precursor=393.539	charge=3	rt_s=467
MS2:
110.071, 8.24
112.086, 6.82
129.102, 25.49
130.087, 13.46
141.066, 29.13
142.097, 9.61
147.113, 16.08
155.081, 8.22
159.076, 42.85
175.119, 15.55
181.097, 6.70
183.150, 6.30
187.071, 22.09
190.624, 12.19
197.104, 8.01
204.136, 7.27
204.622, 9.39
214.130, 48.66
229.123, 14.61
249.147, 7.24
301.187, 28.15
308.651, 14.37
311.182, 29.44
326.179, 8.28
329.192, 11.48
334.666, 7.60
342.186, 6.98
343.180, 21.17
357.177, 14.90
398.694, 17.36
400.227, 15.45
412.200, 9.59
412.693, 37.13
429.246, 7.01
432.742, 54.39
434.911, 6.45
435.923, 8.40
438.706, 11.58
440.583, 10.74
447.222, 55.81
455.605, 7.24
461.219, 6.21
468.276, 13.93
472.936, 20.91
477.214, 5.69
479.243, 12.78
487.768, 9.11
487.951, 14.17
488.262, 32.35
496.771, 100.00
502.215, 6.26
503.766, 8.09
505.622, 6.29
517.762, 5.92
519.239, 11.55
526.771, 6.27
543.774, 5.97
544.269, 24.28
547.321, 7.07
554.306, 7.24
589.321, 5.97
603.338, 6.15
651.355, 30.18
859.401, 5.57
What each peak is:
112.086,immonium R-NH3
159.076,a2
175.119,y1
187.071,b2
249.147,y5 2+
311.182,y3-H2O
326.179,y7 2+
329.192,y3
342.186,internal QGR
400.227,y4
432.742,y9 2+
488.262,y10-NH3 2+
496.771,y10 2+
554.306,y6
651.355,y7
Candidate: GEQGRPGPAGPR
Confidence in the match: 99%
Next best: none close
Cleavages seen: 8 of 11
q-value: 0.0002
Organism: Bos taurus
Order not fixed by the main ion series: G1-E2, G4-R5, G10-P11

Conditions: Sample origin: Bos taurus. Sample conditions: strain: Holstein; material: rumen epithelium. Cleaved with trypsin. The instrument in this experiment was Q Exactive HF; ions were fragmented by HCD.